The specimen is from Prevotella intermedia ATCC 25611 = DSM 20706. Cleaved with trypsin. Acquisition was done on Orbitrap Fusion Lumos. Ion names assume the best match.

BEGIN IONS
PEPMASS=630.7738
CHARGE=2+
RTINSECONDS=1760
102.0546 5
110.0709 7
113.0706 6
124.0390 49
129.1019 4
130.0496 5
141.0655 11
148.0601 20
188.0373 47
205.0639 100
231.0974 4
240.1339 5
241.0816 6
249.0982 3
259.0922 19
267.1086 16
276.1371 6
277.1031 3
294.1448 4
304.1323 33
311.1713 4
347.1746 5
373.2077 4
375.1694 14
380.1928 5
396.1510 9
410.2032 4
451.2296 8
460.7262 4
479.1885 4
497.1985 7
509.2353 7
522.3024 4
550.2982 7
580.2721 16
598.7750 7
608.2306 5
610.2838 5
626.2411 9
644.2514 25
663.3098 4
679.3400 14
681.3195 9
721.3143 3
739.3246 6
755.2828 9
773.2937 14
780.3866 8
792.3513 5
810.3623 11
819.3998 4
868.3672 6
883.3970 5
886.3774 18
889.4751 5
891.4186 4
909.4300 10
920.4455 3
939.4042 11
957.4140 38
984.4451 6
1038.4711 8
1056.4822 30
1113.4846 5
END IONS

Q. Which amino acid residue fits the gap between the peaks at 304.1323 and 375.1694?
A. The residue matching the gap of 71.0371 is alanine (A), residue mass 71.0371.

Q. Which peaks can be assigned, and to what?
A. 205.0639 b2, 957.4140 y8, 304.1323 b3, 1056.4822 y9, 644.2514 y5, 148.0601 y1, 259.0922 y2-18, 886.3774 y7, 267.1086 internal EH, 773.2937 y6, 375.1694 b4, 939.4042 y8-18, 141.0655 b2-64, 755.2828 y6-18, 626.2411 y5-18, 396.1510 internal EHE, 1038.4711 y9-18, 451.2296 internal AIEH, 497.1985 internal EHET, 110.0709 imm H, 598.7750 parent-64(2+), 509.2353 internal IEHE, 276.1371 a3, 984.4451 b9, 868.3672 y7-18, 347.1746 a4, 380.1928 internal IEH, 102.0546 imm E, 1113.4846 b10, 883.3970 b8, 130.0496 y1-18, 240.1339 b3-64, 231.0974 internal ET, 311.1713 b4-64, 819.3998 b8-64, 249.0982 internal EH-18, 920.4455 b9-64, 277.1031 y2

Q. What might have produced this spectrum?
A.
  GM[Oxidation]VAIEHETEE (99%)

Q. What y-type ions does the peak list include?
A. y1, y2, y5, y6, y7, y8 and y9.

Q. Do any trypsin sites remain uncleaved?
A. No missed cleavages.

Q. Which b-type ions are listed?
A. b2, b3, b4, b8, b9 and b10.